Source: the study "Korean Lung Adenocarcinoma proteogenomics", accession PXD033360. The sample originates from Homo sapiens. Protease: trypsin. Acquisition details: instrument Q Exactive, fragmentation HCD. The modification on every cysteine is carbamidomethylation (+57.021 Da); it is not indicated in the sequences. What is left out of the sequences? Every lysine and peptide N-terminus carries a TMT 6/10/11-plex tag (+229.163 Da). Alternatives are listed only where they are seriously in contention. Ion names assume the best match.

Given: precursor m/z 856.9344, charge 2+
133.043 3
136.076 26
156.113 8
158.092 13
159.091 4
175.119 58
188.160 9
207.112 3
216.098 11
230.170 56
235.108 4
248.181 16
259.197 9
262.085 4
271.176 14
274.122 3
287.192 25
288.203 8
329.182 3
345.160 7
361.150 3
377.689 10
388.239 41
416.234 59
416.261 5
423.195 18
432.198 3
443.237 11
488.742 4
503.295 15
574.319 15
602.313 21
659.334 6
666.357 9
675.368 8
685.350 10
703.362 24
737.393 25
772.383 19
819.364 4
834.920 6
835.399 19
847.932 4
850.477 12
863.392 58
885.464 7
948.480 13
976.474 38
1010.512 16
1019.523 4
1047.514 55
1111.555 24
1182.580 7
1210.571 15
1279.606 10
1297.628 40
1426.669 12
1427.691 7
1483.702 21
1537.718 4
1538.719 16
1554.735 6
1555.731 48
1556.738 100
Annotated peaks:
175.119 → y1
288.203 → y2
416.261 → y3
503.295 → y4
666.357 → y5
737.393 → y6
850.477 → y7
1010.512 → y8
1111.555 → y9
1426.669 → y11
287.192 → b1
416.234 → b2
602.313 → b3
703.362 → b4
863.392 → b5
976.474 → b6
1047.514 → b7
1210.571 → b8
158.092 → y1-NH3
271.176 → y2-NH3
685.350 → b4-H2O
1279.606 → b9-H2O
259.197 → a1
388.239 → a2
574.319 → a3
675.368 → a4
835.399 → a5
948.480 → a6
1019.523 → a7
1182.580 → a8
847.932 → prec-H2O++
207.112 → internal AY-CO
216.098 → internal SQ
235.108 → internal AY
262.085 → internal TC
274.122 → internal CI
329.182 → internal SQL
345.160 → internal CIA
133.043 → imm(C(cam))
136.076 → imm(Y)
159.091 → imm(W)
230.170 → intact tag
Best hit: GEWTCIAYSQLR
Estimated probability: 0.99
Modified residues: only the fixed ones
Chemical formula: C73[13C]4H118N19[15N]O22S
Monoisotopic mass: 1711.8555 Da
Error: -0.7 ppm
Backbone bonds with an ion: 11 of 11
From protein: Fibronectin (FN1, P02751)
Location: 504-515
Protein's organism: Homo sapiens
Measured neutral mass: 1711.854 Da
Stretches of unproven order: none